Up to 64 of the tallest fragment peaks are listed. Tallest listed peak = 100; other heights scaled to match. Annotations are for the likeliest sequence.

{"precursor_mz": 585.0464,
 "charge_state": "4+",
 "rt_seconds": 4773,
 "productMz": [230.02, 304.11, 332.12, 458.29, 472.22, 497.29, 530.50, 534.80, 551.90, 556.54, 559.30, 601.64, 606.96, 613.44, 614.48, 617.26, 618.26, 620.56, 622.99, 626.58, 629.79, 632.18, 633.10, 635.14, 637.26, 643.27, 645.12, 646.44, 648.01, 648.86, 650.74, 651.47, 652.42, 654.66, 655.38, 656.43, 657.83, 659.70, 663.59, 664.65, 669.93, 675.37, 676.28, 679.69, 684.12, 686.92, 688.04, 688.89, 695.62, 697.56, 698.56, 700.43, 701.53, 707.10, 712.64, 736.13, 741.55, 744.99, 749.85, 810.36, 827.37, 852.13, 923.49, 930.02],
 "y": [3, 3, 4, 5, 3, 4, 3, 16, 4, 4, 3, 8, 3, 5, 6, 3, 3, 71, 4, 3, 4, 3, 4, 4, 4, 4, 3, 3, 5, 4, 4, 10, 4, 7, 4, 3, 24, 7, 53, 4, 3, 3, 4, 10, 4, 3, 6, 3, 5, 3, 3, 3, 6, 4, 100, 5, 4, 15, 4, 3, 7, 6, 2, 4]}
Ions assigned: 744.99 y13++ | 534.80 y14+++ +L | 620.56 y17+++ +GVT | 663.59 y18+++ +E | 712.64 y19+++ +F | 635.14 b6 | 679.69 y12-NH3++ | 657.83 y18-NH3+++ or y18-H2O+++
Match: DSFEGVTLNPVMRRKPGFESA [firm, 99%]
Formula: C102H161N29O32S
Calculated monoisotopic mass: 2336.1583 Da
Precursor mass error: -0.8 ppm
Bonds covered: 6 of 20
Taxon: Schizosaccharomyces pombe
Observed mass: 2336.156 Da
Residues the ladder does not order: D1-S2, G5-V6, N9-A21

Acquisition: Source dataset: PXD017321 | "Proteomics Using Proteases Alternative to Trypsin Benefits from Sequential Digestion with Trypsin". This one is from Schizosaccharomyces pombe OY26. Sample conditions: strain: oy26; material: whole cell lysate; extract: in-gel digest with AspN. Proteolytic enzyme: Asp-N. Which instrument and fragmentation? LTQ Orbitrap Elite and CID. Fragment m/z values are accurate only to about 0.5.